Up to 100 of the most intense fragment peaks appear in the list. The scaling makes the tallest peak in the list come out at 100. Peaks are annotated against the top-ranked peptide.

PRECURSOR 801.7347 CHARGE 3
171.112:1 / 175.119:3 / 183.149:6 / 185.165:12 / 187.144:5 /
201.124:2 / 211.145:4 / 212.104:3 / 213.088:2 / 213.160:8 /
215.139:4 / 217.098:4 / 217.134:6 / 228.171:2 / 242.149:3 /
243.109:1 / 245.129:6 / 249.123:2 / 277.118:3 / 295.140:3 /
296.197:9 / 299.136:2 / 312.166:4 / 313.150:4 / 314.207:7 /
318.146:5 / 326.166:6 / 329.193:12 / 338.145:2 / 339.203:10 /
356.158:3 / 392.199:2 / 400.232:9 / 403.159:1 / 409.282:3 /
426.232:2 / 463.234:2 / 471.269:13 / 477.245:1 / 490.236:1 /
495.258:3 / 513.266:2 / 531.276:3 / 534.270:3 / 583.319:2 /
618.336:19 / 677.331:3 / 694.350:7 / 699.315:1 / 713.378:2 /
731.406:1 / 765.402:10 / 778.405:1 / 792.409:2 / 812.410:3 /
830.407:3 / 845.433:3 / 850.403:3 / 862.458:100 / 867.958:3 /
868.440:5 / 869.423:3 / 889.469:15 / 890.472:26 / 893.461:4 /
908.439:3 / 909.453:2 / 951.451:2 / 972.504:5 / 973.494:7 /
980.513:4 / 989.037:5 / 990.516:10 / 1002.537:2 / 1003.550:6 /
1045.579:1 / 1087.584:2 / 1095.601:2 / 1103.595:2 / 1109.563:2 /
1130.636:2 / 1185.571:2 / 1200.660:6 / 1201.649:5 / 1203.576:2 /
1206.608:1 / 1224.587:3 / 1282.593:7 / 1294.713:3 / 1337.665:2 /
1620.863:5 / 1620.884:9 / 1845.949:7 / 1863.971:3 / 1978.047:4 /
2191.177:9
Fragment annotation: 175.12 -> y1, 329.19 -> y3, 400.23 -> y4, 471.27 -> y5, 618.34 -> y6, 765.40 -> y7, 862.46 -> y8, 990.52 -> y9, 1103.60 -> y10, 1200.66 -> y11, 778.41 -> y15²⁺, 490.24 -> b5, 1203.58 -> b13, 312.17 -> y3-NH3, 845.43 -> y8-NH3, 973.49 -> y9-NH3, 217.10 -> b2-H2O, 318.15 -> b3-H2O, 830.41 -> b9-H2O, 1185.57 -> b13-H2O, 1282.59 -> b14-H2O, 171.11 -> internal-IG, 183.15 -> internal-PL-CO, 201.12 -> internal-SI, 211.15 -> internal-PL, 212.10 -> internal-PN, 217.13 -> internal-PF-CO, 242.15 -> internal-LQ, 245.13 -> internal-PF, 299.14 -> internal-PNS, 313.15 -> internal-TPGG, 339.20 -> internal-PLQ, 356.16 -> internal-GPNS, 392.20 -> internal-PFF, 426.23 -> internal-SPLQ, 463.23 -> internal-PFFA, 513.27 -> internal-PGGTSI, 534.27 -> internal-PFFAA
What it could be:
- FSTPGGTSIGPNSPLQPFFAAPGR (confidence 90%)
Mods: none
Mass error: -8.2 ppm
Intensity explained: 53%
Bonds covered: 12 of 23
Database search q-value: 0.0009
Protein match: Tyrosinase copper-binding domain-containing protein (BJF96_g8120, A0A2J8BUT4)
Protein's organism: Verticillium dahliae
Stretches of unproven order: F1-G5, G6-I9, G10-S13, P22-G23

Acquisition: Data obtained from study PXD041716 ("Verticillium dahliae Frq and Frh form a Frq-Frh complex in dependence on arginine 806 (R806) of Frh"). Sample origin: Verticillium dahliae JR2. The proteins had been digested by trypsin. The instrument was Q Exactive HF. These are deconvoluted peaks, so an ion of higher charge, the precursor included, can appear at its 1+ m/z.